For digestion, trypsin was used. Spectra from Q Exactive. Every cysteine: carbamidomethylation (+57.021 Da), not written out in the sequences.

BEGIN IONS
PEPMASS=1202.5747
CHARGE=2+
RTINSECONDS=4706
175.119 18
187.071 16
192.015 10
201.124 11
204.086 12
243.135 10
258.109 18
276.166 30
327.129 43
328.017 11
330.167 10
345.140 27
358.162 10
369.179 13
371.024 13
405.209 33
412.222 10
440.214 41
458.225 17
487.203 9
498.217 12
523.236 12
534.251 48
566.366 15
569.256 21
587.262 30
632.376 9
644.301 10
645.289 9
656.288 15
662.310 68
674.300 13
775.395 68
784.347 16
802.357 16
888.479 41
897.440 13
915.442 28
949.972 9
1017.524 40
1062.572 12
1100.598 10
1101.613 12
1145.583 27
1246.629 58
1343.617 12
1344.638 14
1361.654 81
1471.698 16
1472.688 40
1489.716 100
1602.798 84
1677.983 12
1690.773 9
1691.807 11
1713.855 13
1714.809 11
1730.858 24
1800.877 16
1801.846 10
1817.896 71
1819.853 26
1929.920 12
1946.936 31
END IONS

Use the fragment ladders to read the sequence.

A precursor at m/z 1202.5747 with charge 2+ means a neutral mass of 2403.135 Da.

y fragments, read from the C-terminus, starting with one water and one proton (19.018):
y1 175.119: +156.101 = R
y2 276.166: +101.047 = T
y3 405.209: +129.043 = E
y4 534.251: +129.042 = E
y5 662.310: +128.059 = Q
y6 775.395: +113.085 = L/I
y7 888.479: +113.084 = L/I
y8 1017.524: +129.045 = E
y9 1145.583: +128.059 = Q
y10 1246.629: +101.046 = T
y11 1361.654: +115.025 = D
y12 1489.716: +128.062 = Q
y13 1602.798: +113.082 = L/I
y14 1730.858: +128.060 = Q
y15 1817.896: +87.038 = S
y16 1946.936: +129.040 = E
Gap between the last y ion and the whole peptide (MH+): 457.21 = unidentified residues

b ladder as read from the N-terminus, with a proton (1.007) as the base:
b(n) 187.071: +186.064 = a gap consistent with W, or A + D, or E + G
b(n) 258.109: +71.038 = A
b(n) 345.140: +87.031 = S
b(n) 458.225: +113.085 = L/I
b(n) 587.262: +129.037 = E
b(n) 674.300: +87.038 = S
b(n) 802.357: +128.057 = Q
b(n) 915.442: +113.085 = L/I

Sequence with mass gaps: {186.064}ASLESQLQDTQELLQEETR. L stands for leucine or isoleucine, which have the same mass.

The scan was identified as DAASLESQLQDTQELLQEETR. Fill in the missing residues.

The gap of 186.064 is DA, calculated 186.064.
Calculated mass 2403.140 Da; observed 2403.135 Da.

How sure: 0.99
Fragment ions:
1489.716,y12
1602.798,y13
1361.654,y11
1817.896,y15
775.395,y6
662.310,y5
1246.629,y10
534.251,y4
327.129,b4-H2O
888.479,y7
440.214,b5-H2O
1017.524,y8
1472.688,y12-NH3
405.209,y3
1946.936,y16
587.262,b6
276.166,y2
915.442,b9
345.140,b4
1145.583,y9
1730.858,y14
569.256,b6-H2O
175.119,y1
258.109,b3
458.225,b5
187.071,b2
1800.877,y15-NH3
802.357,b8
1471.698,y12-H2O
784.347,b8-H2O
656.288,b7-H2O
1344.638,y11-NH3
674.300,b7
897.440,b9-H2O
1929.920,y16-NH3
201.124,internal SL
243.135,internal LE
644.301,y5-H2O
330.167,internal SLE
645.289,y5-NH3